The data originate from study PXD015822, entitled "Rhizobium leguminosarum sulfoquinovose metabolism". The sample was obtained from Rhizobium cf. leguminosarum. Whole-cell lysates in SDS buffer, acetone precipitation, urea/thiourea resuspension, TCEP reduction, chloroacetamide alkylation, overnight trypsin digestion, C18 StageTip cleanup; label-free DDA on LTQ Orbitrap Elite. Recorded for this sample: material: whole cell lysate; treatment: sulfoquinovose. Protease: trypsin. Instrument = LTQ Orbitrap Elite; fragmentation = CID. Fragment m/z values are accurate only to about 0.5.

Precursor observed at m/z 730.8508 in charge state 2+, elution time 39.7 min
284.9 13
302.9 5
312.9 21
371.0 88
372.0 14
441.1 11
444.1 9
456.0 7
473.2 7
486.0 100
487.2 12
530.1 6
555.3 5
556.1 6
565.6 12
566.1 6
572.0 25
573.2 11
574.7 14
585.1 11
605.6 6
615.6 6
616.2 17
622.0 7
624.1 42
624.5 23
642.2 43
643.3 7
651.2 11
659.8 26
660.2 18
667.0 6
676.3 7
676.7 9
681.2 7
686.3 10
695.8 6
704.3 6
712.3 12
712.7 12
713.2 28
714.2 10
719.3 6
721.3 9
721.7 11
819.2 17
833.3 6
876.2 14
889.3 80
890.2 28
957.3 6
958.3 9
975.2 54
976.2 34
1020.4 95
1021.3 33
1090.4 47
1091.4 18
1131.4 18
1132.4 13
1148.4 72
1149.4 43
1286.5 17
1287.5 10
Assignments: y3 +PVR (371.0); y4 +D (486.0); y5 +V (585.1); y6 +G (642.2); y8 +C(+57.02)S (889.3); y9 +M (1020.4); y10 +Q (1148.4); y10^2+ (574.7); y11^2+ +V (624.1); y12^2+ +A (659.8); b4 (312.9); b5 +Q (441.1); b6 +M (572.0); b8 +C(+57.02)S (819.2); b9 +G (876.2); b10 +V (975.2); b11 +D (1090.4); b13 +PV (1286.5); y7-17 (712.3); y10-17 (1131.4); b6-17 (555.3); b10-18 (957.3); b10-17 (958.3); a4 (284.9); a7 (704.3); prec-18^2+ (721.7); y3 isotope (372.0); y4 isotope (487.2); b6 isotope (573.2); y6 isotope (643.3); y8 isotope (890.2); b10 isotope (976.2); y9 isotope (1021.3); b11 isotope (1091.4); y10-17 isotope (1132.4); y10 isotope (1149.4); b13 isotope (1287.5)
Putative IDs: {"AAAVQMC(+57.02)SGVDPVR": 0.99}
Explained intensity: 81%; Bond coverage: 10 of 13; Source protein: Carbon-nitrogen hydrolase family protein (E0H31_31425, A0A8G2IS29); Protein positions: 5-18; Neutral mass: 1459.687 Da; Order not fixed by the main ion series: C7-S8, P12-V13